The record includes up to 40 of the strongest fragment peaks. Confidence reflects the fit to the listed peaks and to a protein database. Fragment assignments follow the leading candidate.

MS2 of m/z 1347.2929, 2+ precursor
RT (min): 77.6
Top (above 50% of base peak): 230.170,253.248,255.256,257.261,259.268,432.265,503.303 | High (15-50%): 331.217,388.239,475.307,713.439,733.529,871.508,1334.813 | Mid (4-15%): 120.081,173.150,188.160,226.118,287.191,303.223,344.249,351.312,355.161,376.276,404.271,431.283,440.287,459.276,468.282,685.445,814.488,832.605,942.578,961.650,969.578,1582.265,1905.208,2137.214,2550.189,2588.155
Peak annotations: y1 +K[TMT6plex] 376.276 | y2 +K[TMT6plex] 733.529 | y3 +V 832.605 | y4 +E 961.650 | y7 +PFE 1334.813 | b1 +[TMT6plex]-T 331.217 | b2 +T 432.265 | b3 +A 503.303 | b5 +PL 713.439 | b6 +T 814.488 | b7 +G 871.508 | a1 303.223 | a2 404.271 | a3 475.307 | a5 685.445 | int(PLTGV) 468.282 | imm(F) 120.081 | tag ion 230.170
Peptide call: [TMT6plex]-TTAPLTGVIFEPFEEVK[TMT6plex]K[TMT6plex], 99%
Modifications: a TMT 6/10/11-plex tag on the N-terminus, a TMT 6/10/11-plex tag on K17 and a TMT 6/10/11-plex tag on K18 | Matched intensity: 46% | Measured neutral mass: 2692.571 Da | Order not fixed by the main ion series: P4-L5, V8-E11, P12-E14

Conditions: Species sampled: Lathyrus oleraceus subsp. oleraceus. Enzyme used for proteolysis: trypsin. MS used: Q Exactive.